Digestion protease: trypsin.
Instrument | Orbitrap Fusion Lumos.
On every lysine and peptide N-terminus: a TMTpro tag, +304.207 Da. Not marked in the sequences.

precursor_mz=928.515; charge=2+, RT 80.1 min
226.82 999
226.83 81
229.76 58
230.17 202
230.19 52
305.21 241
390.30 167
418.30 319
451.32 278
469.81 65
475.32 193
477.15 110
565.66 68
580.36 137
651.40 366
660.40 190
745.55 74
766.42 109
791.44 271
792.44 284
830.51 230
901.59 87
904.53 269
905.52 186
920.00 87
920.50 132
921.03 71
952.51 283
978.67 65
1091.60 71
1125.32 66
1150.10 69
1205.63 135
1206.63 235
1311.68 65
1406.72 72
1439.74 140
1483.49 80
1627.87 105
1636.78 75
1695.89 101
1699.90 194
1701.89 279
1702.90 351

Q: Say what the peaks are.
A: 651.40 (y3) | 418.30 (b1) | 952.51 (y5) | 451.32 (y1) | 791.44 (b5) | 904.53 (b6) | 305.21 (whole tag) | 475.32 (b2) | 660.40 (b4) | 390.30 (a1) | 580.36 (y2) | 1205.63 (b8) | 920.50 (prec-NH3 2+ M+1) | 766.42 (y4) | 920.00 (prec-NH3 2+)

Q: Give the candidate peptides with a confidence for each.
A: IGANMIWDAEK 0.99